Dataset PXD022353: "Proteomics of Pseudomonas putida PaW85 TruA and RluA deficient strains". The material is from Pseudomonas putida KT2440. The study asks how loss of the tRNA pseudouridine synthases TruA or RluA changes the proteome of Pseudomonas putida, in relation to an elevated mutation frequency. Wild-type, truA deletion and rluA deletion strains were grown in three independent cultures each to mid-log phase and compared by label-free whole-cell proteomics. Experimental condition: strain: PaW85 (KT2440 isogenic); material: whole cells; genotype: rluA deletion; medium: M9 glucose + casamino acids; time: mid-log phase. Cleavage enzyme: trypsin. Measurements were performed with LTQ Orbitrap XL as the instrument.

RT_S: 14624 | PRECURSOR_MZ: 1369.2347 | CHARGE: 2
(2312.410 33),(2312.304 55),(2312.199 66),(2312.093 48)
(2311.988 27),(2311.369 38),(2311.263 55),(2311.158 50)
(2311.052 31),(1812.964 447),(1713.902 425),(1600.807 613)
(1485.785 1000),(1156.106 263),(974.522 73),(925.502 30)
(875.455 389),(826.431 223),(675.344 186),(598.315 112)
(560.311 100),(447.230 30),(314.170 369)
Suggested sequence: VVDLPSGGSIVIDPTEALVSIDINSAR
Estimated confidence: 90%
Modified residues: none | Theoretical neutral mass: 2736.4545 Da | Backbone bonds with an ion: 11 of 26 | Protein match: Ribonuclease E (rne, Q88LM4) | Neutral mass: 2736.455 Da | Residues the ladder does not order: V1-D3, P5-I10, P14-L18, S20-I21, N24-R27
Peak labels:
314.170 → b3
447.230 → y4
560.311 → y5
675.344 → y6
875.455 → y8
925.502 → b10
974.522 → y9
1156.106 → y23²⁺
1485.785 → y14
1600.807 → y15
1713.902 → y16
1812.964 → y17